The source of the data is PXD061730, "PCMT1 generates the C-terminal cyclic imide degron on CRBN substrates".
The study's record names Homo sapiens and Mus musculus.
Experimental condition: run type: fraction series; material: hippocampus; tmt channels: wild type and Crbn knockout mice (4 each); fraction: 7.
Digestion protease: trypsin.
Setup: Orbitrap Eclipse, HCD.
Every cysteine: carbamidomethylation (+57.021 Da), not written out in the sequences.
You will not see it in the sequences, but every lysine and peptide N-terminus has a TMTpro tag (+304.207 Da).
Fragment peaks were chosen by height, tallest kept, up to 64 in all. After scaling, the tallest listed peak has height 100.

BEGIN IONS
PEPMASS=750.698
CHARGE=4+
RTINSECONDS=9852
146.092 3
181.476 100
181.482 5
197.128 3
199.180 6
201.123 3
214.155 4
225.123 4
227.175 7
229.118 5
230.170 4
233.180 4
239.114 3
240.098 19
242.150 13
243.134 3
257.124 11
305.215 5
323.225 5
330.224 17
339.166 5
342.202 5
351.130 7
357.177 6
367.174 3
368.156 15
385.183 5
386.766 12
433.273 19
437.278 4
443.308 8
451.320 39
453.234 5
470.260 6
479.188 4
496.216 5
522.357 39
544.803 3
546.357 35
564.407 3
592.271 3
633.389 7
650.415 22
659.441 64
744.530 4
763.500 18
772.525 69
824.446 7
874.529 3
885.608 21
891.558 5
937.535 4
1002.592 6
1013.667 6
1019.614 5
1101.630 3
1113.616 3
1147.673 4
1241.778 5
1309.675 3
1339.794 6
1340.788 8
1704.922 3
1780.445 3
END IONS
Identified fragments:
* 772.525 = b4
* 659.441 = b3
* 522.357 = y2
* 451.320 = y1
* 546.357 = b2
* 650.415 = y3
* 885.608 = b5
* 433.273 = b1
* 763.500 = y4
* 242.150 = LQ internal
* 257.124 = QQ internal
* 633.389 = y3-17
* 227.175 = IL internal
* 470.260 = LQLD internal
* 1002.592 = y6-17
* 1013.667 = b6
* 199.180 = IL-28 internal
* 357.177 = QLD internal
* 229.118 = LD internal
* 385.183 = QQQ internal
* 342.202 = LDL internal
* 305.215 = whole tag
* 1019.614 = y6
* 891.558 = y5
* 1241.778 = b8
* 1147.673 = y7
* 225.123 = IE-18 internal
* 744.530 = a4
* 214.155 = LQ-28 internal
* 874.529 = y5-17
* 201.123 = LD-28 internal
* 243.134 = IE internal
Possible sequences:
1. QILLLQLDLIEQQQQQLQAK: confident, 99%
Mods: only the fixed ones | Molecular formula: C122[13C]14H233N31[15N]4O39 | Theoretical neutral mass: 2998.7676 Da | Explained intensity: 62% | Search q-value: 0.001 | Observed mass: 2998.763 Da | Order not fixed by the main ion series: L7-D8, L9-Q13